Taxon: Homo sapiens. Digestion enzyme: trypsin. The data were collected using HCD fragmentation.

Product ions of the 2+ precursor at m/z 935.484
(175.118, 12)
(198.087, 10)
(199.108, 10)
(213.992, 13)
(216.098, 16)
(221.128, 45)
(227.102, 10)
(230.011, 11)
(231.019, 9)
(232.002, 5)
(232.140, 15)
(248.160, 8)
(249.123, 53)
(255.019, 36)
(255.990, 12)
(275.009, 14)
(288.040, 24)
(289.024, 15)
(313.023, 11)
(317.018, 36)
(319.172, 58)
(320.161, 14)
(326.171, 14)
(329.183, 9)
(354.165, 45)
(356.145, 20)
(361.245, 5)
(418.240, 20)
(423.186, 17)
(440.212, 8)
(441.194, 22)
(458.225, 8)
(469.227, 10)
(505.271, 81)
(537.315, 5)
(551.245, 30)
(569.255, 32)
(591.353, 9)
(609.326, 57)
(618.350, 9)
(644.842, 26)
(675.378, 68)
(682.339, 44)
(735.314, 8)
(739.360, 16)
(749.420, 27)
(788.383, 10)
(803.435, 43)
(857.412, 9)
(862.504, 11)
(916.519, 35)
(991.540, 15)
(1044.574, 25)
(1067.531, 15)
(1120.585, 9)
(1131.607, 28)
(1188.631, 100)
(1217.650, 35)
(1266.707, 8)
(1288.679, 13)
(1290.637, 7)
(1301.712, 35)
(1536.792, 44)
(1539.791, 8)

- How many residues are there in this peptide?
  Length: 18 residues.

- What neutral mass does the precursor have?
  1868.953 Da. Working: subtract the proton mass 1.00728 from the m/z, then multiply by 2.

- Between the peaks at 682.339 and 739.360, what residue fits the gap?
  Spacing 57.021 -> glycine (G), residue mass 57.021.

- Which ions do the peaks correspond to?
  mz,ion
175.118,y(1) +R
232.140,y(2) +G
319.172,y(3) +S
418.240,y(4) +V
505.271,y(5) +S
618.350,y(6) +L
675.378,y(7) +G
803.435,y(8) +Q
916.519,y(9) +L
1044.574,y(10) +Q
1131.607,y(11) +S
1188.631,y(12) +G
1301.712,y(13) +L
354.165,b(3) +[-17.0265]-QEL
441.194,b(4) +S
569.255,b(5) +Q
682.339,b(6) +L
739.360,b(7) +G
1067.531,b(10) +SQL
423.186,b(4)-H2O
551.245,b(5)-H2O
326.171,a(3)
198.087,int(SQ-H2O)
216.098,int(SQ)
329.183,int(LSQ)
458.225,int(ELSQ)

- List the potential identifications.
  [-17.0265]-QELSQLGSQLQGLSVSGR
Confidence in the match: confident